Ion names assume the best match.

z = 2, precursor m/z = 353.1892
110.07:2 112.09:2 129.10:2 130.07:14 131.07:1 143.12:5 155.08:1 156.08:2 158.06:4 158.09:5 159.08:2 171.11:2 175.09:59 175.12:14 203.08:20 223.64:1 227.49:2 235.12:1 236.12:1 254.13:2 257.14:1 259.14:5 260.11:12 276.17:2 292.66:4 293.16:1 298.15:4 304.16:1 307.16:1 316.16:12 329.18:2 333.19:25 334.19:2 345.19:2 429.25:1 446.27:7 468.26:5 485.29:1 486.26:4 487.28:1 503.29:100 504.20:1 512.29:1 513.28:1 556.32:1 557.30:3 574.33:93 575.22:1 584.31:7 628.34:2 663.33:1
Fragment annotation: y1 +R 175.12 | y2 +T 276.17 | y3 +G 333.19 | y4 +I 446.27 | y4++ 223.64 | y5 +G 503.29 | y6 +A 574.33 | b2 +MA 203.08 | b3 +G 260.11 | y1-NH3 158.09 | y2-NH3 259.14 | y3-NH3 316.16 | y4-NH3 429.25 | y5-H2O 485.29 | y5-NH3 486.26 | y6-H2O 556.32 | y6-NH3 557.30 | a2 175.09 | int(GI-CO) 143.12 | int(GT) 159.08 | int(GI) 171.11 | int(GIGT) 329.18 | imm. R-NH3 112.09
Rank 1: MAGIGTR
Confidence: 99%
Modified residues: none
Calculated mass: 704.3639 Da
Error: -0.1 ppm
Intensity explained: 84%
Backbone bonds with an ion: 6 of 6
Protein's organism: Bos taurus
Order taken from the database: none

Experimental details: Taxon: Bos taurus. The sample: strain: Holstein; material: rumen epithelium. The peptides come from proteins digested with trypsin. Acquisition: HCD on Q Exactive HF.